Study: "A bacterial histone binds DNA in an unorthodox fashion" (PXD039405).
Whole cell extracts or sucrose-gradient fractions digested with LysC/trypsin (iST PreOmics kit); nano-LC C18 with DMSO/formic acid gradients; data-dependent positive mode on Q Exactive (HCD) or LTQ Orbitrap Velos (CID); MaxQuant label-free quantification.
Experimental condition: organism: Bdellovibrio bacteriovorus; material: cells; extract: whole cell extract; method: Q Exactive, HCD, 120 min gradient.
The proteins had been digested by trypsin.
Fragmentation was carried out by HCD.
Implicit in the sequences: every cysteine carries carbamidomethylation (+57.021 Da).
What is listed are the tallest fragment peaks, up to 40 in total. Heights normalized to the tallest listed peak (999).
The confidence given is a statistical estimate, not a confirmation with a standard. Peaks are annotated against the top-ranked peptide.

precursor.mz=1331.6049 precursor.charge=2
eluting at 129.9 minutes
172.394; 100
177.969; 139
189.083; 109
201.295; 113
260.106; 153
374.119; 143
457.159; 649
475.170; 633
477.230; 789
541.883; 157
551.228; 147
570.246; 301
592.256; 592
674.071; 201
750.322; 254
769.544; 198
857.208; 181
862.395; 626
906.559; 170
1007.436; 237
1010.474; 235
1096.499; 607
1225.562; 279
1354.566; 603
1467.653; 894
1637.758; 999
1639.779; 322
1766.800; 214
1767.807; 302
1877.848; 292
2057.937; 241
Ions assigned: 477.230 (y5+), 592.256 (y6+ +D), 862.395 (y9+ +GNV), 1096.499 (y11+ +SF), 1354.566 (y13+ +EE), 1467.653 (y14+ +L), 1637.758 (y16+ +GI), 1766.800 (y17+ +E), 2057.937 (y19+ +YQ), 260.106 (b2+ +QM), 1877.848 (y18-NH3+), 374.119 (b3-NH3+), 475.170 (b4-NH3+), 750.322 (b6-H2O+), 1007.436 (b8-H2O+), 1767.807 (y17+ iso1)
Proposed sequence: QMMTLYQEGILEESFGNVDGGESK
Confidence: 65%
Competing matches: QMMTIYQEGILEESFGNVDGGESK [25%]